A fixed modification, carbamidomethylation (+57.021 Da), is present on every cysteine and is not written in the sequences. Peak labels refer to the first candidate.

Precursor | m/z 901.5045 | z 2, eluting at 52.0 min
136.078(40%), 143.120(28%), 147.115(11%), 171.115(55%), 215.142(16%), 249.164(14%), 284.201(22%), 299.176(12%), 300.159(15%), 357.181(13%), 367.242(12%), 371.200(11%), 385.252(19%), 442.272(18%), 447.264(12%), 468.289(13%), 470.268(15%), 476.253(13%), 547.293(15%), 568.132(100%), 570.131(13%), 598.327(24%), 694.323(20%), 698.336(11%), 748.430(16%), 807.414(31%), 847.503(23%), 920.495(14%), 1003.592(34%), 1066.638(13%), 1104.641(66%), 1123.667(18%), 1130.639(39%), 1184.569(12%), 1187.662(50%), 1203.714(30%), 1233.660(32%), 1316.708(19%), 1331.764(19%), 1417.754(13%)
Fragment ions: 147.115 is y1+ +K, 476.253 is y6+, 547.293 is y7+ +A, 694.323 is y8+ +M(+15.99), 807.414 is y9+ +I, 920.495 is y10+ +L, 1130.639 is y12+ +PL, 1187.662 is y13+ +G, 1316.708 is y14+ +E, 1417.754 is y15+ +T, 171.115 is b2+ +AV, 284.201 is b3+ +I, 385.252 is b4+ +T, 1066.638 is y12-CH4SO+, 1123.667 is y13-CH4SO+, 367.242 is b4-H2O+, 468.289 is b5-H2O+, 143.120 is a2+
ID: AVITTEGPLLIM(+15.99)AGAGSGK 0.99
Modified residues: oxidation on M12; Formula: C78H136N20O26S; Mass error: +16.0 ppm; Intensity explained: 43%; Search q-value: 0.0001; Source protein: ATP-dependent DNA helicase (pcrA, A0A2X0S2N2); Protein's organism: Brochothrix thermosphacta; Observed mass: 1800.994 Da
Apparently also in the isolation window: VAEGLQVTGVVTSIQTAK (2+, m/z 901.01): 300.159 is b3+, 357.181 is b4+, 447.264 is y4+, 470.268 is b5+, 598.327 is b6+, 748.430 is y7+, 847.503 is y8+, 1003.592 is y10+, 1104.641 is y11+, 1203.714 is y12+, 1331.764 is y13+

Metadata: Conditions of this sample: material: bacterial cells; medium: meat simulation medium; time: exponential growth phase. The digesting enzyme was trypsin. Spectra from Q Exactive HF-X, fragmentation method HCD.